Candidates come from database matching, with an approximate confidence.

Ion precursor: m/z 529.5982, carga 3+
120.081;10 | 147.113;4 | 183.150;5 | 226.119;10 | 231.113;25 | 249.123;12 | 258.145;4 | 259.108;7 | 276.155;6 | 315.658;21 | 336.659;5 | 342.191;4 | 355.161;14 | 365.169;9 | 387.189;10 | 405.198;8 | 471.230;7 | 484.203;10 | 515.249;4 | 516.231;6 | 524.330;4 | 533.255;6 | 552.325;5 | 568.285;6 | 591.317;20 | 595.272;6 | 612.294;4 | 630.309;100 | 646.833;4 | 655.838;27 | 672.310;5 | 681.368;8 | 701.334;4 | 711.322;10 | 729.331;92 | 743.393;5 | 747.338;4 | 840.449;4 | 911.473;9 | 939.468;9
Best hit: EFEGR[Methyl]GGPLPQEEK
Confidence: 0.99
Theoretical neutral mass: 1585.7736 Da | Error: -0.5 ppm | Bond coverage: 9 of 13 | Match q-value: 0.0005 | Protein: pre-mRNA 3' end processing protein WDR33 (WDR33, Q9C0J8) | Location: 1031-1044
Assignments: immonium F (120.081); y1 (147.113); PQ internal (226.119); a2 (249.123); y2-H2O (258.145); b2-H2O (259.108); y2 (276.155); y5 2+ (315.658); b6-H2O 2+ (336.659); GR[Methyl]GG internal (342.191); PQE internal (355.161); b7-H2O 2+ (365.169); y3-H2O (387.189); y3 (405.198); PQEE internal (484.203); y4-H2O (515.249); y4-NH3 (516.231); y4 (533.255); y11 2+ (591.317); y5-H2O (612.294); y5 (630.309); y12-H2O 2+ (646.833); y12 2+ (655.838); b6-H2O (672.310); b7-H2O (729.331); y6 (743.393); b7 (747.338); y7 (840.449); b9-H2O (939.468)

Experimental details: The material is from Homo sapiens. Digestion: trypsin. Acquired with HCD fragmentation.